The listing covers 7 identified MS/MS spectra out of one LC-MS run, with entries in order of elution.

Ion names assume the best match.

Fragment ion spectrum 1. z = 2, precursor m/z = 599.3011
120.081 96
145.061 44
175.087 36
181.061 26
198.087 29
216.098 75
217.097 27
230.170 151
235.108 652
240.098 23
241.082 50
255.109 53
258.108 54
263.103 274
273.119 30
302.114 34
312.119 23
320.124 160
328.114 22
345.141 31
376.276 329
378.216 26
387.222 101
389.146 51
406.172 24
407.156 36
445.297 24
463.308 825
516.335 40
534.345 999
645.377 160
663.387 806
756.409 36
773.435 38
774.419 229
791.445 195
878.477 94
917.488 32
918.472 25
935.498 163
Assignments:
ion	m/z
y1 +K[TMT6plex]	376.276
y2 +S	463.308
y3 +A	534.345
y4 +E	663.387
y5 +Q	791.445
y6 +S	878.477
y7 +G	935.498
b2 +DF	263.103
b3 +G	320.124
b4 +S	407.156
y2-H2O	445.297
y3-H2O	516.335
y4-H2O	645.377
y5-H2O	773.435
y5-NH3	774.419
y5-H2O++	387.222
y7-H2O	917.488
y7-NH3	918.472
b3-H2O	302.114
b4-H2O	389.146
a2	235.108
GS internal	145.061
SQ-H2O internal	198.087
SQ internal	216.098
QE-H2O internal	240.098
GSQ-H2O internal	255.109
QE internal	258.108
GSQ internal	273.119
SQE internal	345.141
Imm-F	120.081
tag ion	230.170
Sequences that fit:
1. DFGSQEASK[TMT6plex] - 0.99
Elemental formula: C48[13C]4H81N12[15N]O19
Matched intensity: 96%
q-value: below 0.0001
Source protein: von Willebrand factor A domain-containing protein 5A (Vwa5a, Q99KC8)

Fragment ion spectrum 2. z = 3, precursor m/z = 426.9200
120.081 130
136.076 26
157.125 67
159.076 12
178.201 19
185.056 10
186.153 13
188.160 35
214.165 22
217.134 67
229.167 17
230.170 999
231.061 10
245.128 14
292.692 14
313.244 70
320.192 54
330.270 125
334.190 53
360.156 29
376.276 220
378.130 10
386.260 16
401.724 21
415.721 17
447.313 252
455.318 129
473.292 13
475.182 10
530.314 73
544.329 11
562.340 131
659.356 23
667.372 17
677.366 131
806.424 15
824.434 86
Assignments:
ion	m/z
y1 +K[TMT6plex]	376.276
y2 +A	447.313
y3 +D	562.340
y4 +D	677.366
y5 +F	824.434
b2 +K[TMT6plex]P	455.318
y3-H2O	544.329
y4-H2O	659.356
y5-H2O	806.424
b3-H2O++	292.692
a1	330.270
PF-CO internal	217.134
DD internal	231.061
PF internal	245.128
PFD internal	360.156
FDD internal	378.130
PFDD internal	475.182
Imm-F	120.081
tag ion	230.170
Sequences that fit:
1. K[TMT6plex]PFDDAK[TMT6plex] - 0.90
Elemental formula: C53[13C]8H97N11[15N]2O16
Matched intensity: 81%
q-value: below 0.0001
Source protein: Glutathione S-transferase A3 (Gsta3, P30115)

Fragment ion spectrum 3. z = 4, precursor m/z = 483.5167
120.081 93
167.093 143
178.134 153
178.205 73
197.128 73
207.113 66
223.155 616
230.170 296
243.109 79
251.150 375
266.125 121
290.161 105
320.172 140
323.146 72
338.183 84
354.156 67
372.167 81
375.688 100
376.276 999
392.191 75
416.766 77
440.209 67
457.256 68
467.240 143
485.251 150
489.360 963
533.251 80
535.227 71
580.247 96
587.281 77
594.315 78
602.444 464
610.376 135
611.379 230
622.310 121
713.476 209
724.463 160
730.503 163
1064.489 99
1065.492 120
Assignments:
ion	m/z
y1 +K[TMT6plex]	376.276
y2 +L	489.360
y3 +L	602.444
y4 +Q	730.503
b2 +HI	251.150
b3 +S	338.183
b4 +F	485.251
b5 +H	622.310
b6++ +Q	375.688
b7++ +E	440.209
b9 +QG	1064.489
y4-NH3	713.476
b3-H2O	320.172
b4-H2O	467.240
a2	223.155
a4	457.256
a5	594.315
HQ internal	266.125
QGH internal	323.146
SFH-H2O internal	354.156
SFH internal	372.167
Imm-F	120.081
tag ion	230.170
b9 isotope	1065.492
Sequences that fit:
1. HISFHQEQGHQLLK[TMT6plex] - 0.99
Elemental formula: C84[13C]4H136N25[15N]O23
Matched intensity: 77%
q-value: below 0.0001
Source protein: Thiopurine S-methyltransferase (Tpmt, O55060)

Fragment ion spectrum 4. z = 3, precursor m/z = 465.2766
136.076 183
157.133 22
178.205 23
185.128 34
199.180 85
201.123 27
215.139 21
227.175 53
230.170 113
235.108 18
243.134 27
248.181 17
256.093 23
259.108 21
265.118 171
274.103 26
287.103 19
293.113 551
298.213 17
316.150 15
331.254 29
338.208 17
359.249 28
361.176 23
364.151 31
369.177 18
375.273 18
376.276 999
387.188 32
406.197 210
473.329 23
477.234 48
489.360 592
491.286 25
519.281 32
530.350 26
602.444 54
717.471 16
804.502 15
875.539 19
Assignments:
ion	m/z
y1 +K[TMT6plex]	376.276
y2 +L	489.360
y3 +L	602.444
y4 +D	717.471
y5 +S	804.502
y6 +A	875.539
b2 +YE	293.113
b3 +I	406.197
b4 +I	519.281
y1-NH3	359.249
a2	265.118
a4	491.286
IA-CO internal	157.133
IA internal	185.128
II-CO internal	199.180
EI-CO internal	215.139
II internal	227.175
EI internal	243.134
ASD-H2O internal	256.093
ASD internal	274.103
IIA internal	298.213
SDL internal	316.150
IASD internal	387.188
Imm-Y	136.076
tag ion	230.170
Sequences that fit:
1. YEIIASDLLK[TMT6plex] - 0.99
Elemental formula: C62[13C]4H109N12[15N]O19
Matched intensity: 90%
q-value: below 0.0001

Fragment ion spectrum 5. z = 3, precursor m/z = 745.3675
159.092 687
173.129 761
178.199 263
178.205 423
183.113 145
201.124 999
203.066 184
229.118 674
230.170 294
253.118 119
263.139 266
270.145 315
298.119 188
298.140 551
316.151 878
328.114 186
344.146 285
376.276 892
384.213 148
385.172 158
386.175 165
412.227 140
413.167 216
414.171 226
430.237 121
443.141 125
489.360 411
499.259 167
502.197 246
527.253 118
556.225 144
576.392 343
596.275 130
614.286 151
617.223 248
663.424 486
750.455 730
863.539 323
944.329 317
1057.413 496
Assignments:
ion	m/z
y1 +K[TMT6plex]	376.276
y2 +L	489.360
y3 +S	576.392
y4 +S	663.424
y5 +S	750.455
y6 +L	863.539
b5	502.197
b6 +D	617.223
b9 +PDD	944.329
b10 +I	1057.413
DPD internal	328.114
DDI internal	344.146
DPDD internal	443.141
Imm-W	159.092
tag ion	230.170
Sequences that fit:
1. DPTGMDPDDIWQLSSSLK[TMT6plex] - 0.99
Elemental formula: C94[13C]4H153N22[15N]O34S
Matched intensity: 44%
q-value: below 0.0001
Source protein: Signal peptidase complex subunit 2 (Spcs2, Q9CYN2)

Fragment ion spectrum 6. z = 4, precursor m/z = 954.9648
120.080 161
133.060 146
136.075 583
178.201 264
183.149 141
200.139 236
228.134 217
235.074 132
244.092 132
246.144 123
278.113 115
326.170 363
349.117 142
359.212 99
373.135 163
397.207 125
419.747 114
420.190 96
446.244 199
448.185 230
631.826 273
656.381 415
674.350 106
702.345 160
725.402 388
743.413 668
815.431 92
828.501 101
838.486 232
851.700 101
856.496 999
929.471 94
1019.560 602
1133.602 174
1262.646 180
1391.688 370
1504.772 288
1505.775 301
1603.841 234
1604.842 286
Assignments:
ion	m/z
y1 +N	133.060
y2 +I	246.144
b1 +[TMT6plex]-E	359.212
b2 +S	446.244
b4 +PL	656.381
b5 +S	743.413
b6 +L	856.496
b7 +Y	1019.560
b8 +N	1133.602
b9 +E	1262.646
b10 +E	1391.688
b11 +L	1504.772
b12 +V	1603.841
y2-H2O	228.134
b5-H2O	725.402
b6-H2O	838.486
a6	828.501
SM[Oxidation] internal	235.074
NE internal	244.092
YN internal	278.113
PID internal	326.170
SM[Oxidation]N internal	349.117
NEE internal	373.135
PIDA internal	397.207
VSM[Oxidation]N internal	448.185
Imm-F	120.080
Imm-Y	136.075
b11 isotope	1505.775
b12 isotope	1604.842
Sequences that fit:
1. [TMT6plex]-ESPLSLYNEELVSM[Oxidation]NVQGDYEPIDATGFININ - 0.85
Elemental formula: C165[13C]4H259N38[15N]O59S
Matched intensity: 83%
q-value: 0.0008
Source protein: Argininosuccinate synthase (Ass1, P16460)

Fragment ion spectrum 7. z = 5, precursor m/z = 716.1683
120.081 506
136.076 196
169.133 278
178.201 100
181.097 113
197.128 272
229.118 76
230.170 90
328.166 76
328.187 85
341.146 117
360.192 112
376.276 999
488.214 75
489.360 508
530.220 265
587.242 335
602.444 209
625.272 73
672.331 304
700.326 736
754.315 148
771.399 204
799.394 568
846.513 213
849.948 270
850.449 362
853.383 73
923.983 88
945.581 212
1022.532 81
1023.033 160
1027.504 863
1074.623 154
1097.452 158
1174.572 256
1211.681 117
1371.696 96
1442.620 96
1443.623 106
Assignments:
ion	m/z
y1 +K[TMT6plex]	376.276
y2 +I	489.360
y3 +L	602.444
y5 +ED	846.513
y6 +V	945.581
y7 +E	1074.623
y8 +H	1211.681
y12++	849.948
y15++ +PTF	1022.532
b4	530.220
b5 +G	587.242
b6 +I	700.326
b7 +V	799.394
b9 +LD	1027.504
b10 +F	1174.572
a6	672.331
a7	771.399
PV-CO internal	169.133
PV internal	197.128
LD internal	229.118
VLD internal	328.187
PQD internal	341.146
PVY internal	360.192
FPQD internal	488.214
PQDFH internal	625.272
PQDFHE internal	754.315
Imm-F	120.081
Imm-Y	136.076
tag ion	230.170
y12++ isotope	850.449
y15++ isotope	1023.033
Sequences that fit:
1. REEDGIVLDFPVYPTFPQDFHEVEDLIK[TMT6plex] - 0.99
Elemental formula: C163[13C]4H247N36[15N]O50
Matched intensity: 91%
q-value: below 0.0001
Source protein: Phenazine biosynthesis-like domain-containing protein 2 (Pbld2, Q9CXN7)

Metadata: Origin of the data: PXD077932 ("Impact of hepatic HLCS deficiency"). Sample origin: Mus musculus. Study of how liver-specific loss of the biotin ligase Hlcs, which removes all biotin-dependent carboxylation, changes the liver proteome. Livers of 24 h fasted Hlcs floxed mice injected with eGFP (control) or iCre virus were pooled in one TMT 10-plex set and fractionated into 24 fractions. The sample: run type: fraction series; material: liver; genotype: Hlcs floxed; time: 24 h fasted; tmt mix: eGFP-injected control and iCre-injected Hlcs liver knockout; fraction: 14. Proteins were proteolysed with trypsin. The peptide ions were fragmented by HCD; the mass spectrometer was Orbitrap Fusion Lumos.